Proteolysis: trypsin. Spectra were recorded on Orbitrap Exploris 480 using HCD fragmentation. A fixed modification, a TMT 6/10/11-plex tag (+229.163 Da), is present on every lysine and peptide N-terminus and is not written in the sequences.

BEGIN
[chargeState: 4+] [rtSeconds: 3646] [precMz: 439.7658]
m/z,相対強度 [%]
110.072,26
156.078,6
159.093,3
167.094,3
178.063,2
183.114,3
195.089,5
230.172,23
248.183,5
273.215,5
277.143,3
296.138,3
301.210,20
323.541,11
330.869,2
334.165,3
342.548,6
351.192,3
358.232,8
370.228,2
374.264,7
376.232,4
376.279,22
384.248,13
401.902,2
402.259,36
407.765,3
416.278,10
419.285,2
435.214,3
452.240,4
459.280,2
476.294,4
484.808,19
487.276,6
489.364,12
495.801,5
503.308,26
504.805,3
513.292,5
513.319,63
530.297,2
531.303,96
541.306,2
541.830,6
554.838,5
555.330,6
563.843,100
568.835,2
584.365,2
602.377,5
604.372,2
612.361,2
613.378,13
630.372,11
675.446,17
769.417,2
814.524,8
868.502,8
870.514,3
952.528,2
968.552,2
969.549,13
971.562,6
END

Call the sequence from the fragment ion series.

At charge 4+, a precursor m/z of 439.7658 gives a neutral mass of 1755.034 Da.

Take water plus a proton (19.018) as the start and read the y series from the C-terminus:
y1 376.279: +357.261 = K(+229.16)
y2 489.364: +113.085 = L/I
y3 675.446: +186.082 = W
What is left from the last y ion to MH+: 1080.60 = a stretch that the mass alone does not identify

b series read N-terminus first; origin at a proton (1.007):
b1 301.210: +300.203 = A with the terminal +229.16
b2 402.259: +101.049 = T
b3 531.303: +129.044 = E
b4 630.372: +99.069 = V

From b 630.372, y 675.446 and the neutral mass: 451.23 = a stretch that the mass alone does not identify

These singly charged ions give only part of the sequence: ATEV<gap 451.23>WLK. L is written for L/I.

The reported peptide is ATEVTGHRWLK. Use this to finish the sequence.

451.23: TGHR, 451.229 by calculation
The peptide's calculated mass is 1755.020 Da.

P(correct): 99%
Ion assignments: 110.072 = immonium H | 159.093 = immonium W | 167.094 = GH-CO internal | 195.089 = GH internal | 230.172 = cleaved tag | 273.215 = a1 | 296.138 = TGH internal | 301.210 = b1 | 323.541 = y5+++ | 342.548 = y6+++ | 351.192 = GHR internal | 374.264 = a2 | 376.232 = y7+++ | 376.279 = y1 | 384.248 = b2-H2O | 402.259 = b2 | 407.765 = y4-NH3++ | 416.278 = y4++ | 452.240 = TGHR internal | 476.294 = y5-NH3++ | 484.808 = y5++ | 489.364 = y2 | 503.308 = a3 | 504.805 = y6-NH3++ | 513.292 = b3-H2O | 513.319 = y6++ | 531.303 = b3 | 541.306 = b8++ | 554.838 = y7-H2O++ | 555.330 = y7-NH3++ | 563.843 = y7++ | 602.377 = a4 | 604.372 = y8-H2O++ | 612.361 = b4-H2O | 613.378 = y8++ | 630.372 = b4 | 675.446 = y3 | 814.524 = y4-NH3